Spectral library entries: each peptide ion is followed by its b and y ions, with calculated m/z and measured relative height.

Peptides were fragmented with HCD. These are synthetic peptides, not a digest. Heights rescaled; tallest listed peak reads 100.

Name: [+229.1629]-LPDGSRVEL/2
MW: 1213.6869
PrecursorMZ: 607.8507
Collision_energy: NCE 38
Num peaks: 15
132.102 5 y1
261.145 1 y2
343.254 100 b1
428.248 27 b6++
436.727 3 y8++
440.307 2 b2
477.782 4 b7++
516.314 1 y4
542.303 14 b8++
555.334 55 b3
612.355 9 b4
660.367 98 y6
699.387 6 b5
775.394 6 y7
872.447 79 y8

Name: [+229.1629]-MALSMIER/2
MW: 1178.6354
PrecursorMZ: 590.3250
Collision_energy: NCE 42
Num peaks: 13
175.119 100 y1
304.162 8 y2
361.211 29 b1
417.246 5 y3
432.248 36 b2
545.332 31 b3
548.286 5 y4
632.364 72 b4
635.318 9 y5
748.402 6 y6
763.404 29 b5
819.439 14 y7
876.488 5 b6

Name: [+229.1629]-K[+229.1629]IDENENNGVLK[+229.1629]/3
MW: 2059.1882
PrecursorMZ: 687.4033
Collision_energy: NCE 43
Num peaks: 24
294.218 18 b1++
294.718 4 y3++
350.760 8 b2++
376.276 67 y1
408.273 100 b3++
472.794 17 b4++
489.360 54 y2
529.816 21 b5++
587.428 12 b1
588.428 10 y3
594.337 14 b6++
645.450 14 y4
651.359 14 b7++
700.512 2 b2
708.380 6 b8++
736.891 7 b9++
737.391 4 y11++
759.493 6 y5
815.539 10 b3
873.536 3 y6
944.582 3 b4
1058.625 3 b5
1187.667 1 b6
1301.710 1 b7